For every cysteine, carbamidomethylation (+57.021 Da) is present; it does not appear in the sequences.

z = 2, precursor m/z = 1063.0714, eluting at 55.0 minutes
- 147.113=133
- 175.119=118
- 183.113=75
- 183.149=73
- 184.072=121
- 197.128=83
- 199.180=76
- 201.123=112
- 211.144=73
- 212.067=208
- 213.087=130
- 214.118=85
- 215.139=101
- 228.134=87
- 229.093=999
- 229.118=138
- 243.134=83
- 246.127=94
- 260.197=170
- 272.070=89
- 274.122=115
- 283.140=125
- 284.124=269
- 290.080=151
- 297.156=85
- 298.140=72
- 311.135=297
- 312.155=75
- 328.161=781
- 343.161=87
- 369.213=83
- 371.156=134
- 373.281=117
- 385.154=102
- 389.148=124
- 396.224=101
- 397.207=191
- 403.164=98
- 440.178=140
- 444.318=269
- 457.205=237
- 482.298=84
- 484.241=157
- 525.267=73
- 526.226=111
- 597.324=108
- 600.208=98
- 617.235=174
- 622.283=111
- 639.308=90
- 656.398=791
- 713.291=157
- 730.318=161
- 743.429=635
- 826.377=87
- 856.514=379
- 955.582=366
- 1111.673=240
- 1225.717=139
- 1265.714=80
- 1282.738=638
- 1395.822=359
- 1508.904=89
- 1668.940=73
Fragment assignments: 147.113 [y1+], 260.197 [y2+], 373.281 [y3+], 444.318 [y4+], 656.398 [y6+], 743.429 [y7+], 856.514 [y8+], 955.582 [y9+], 1111.673 [y11+], 1225.717 [y12+], 1282.738 [y13+], 1395.822 [y14+], 1508.904 [y15+], 1668.940 [y16+], 229.093 [b2+], 328.161 [b3+], 457.205 [b4+], 617.235 [b5+], 730.318 [b6+], 1265.714 [y13-NH3+], 212.067 [b2-NH3+], 311.135 [b3-NH3+], 440.178 [b4-NH3+], 600.208 [b5-NH3+], 713.291 [b6-NH3+], 826.377 [b7-NH3+], 183.113 [int. LS-H2O], 201.123 [int. LS], 213.087 [int. PD], 214.118 [int. NV], 229.118 [int. VE], 246.127 [int. CI-CO], 272.070 [int. EC-H2O], 274.122 [int. CI], 284.124 [int. PDA], 290.080 [int. EC], 343.161 [int. NVE], 371.156 [int. SPDA], 385.154 [int. ECI-H2O], 389.148 [int. VEC], 397.207 [int. PDAL], 403.164 [int. ECI]
Match: NNVECIIGNGVVLSPDALLK
How sure: 0.99
Runners-up: nothing close
Molecular formula: C92H157N25O30S; Theoretical neutral mass: 2124.1249 Da; Share of listed intensity explained: 82%; Bonds covered: 16 of 19; Species: Aliivibrio salmonicida

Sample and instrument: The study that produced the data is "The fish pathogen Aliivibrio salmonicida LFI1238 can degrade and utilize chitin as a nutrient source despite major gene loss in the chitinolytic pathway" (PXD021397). The biological material was derived from Aliivibrio salmonicida LFI1238. Sample details: strain: LFI1238; medium: minimal medium with 1% beta-chitin as sole carbon source; time: mid-exponential phase. Digestion: trypsin. Acquired on Q Exactive with HCD.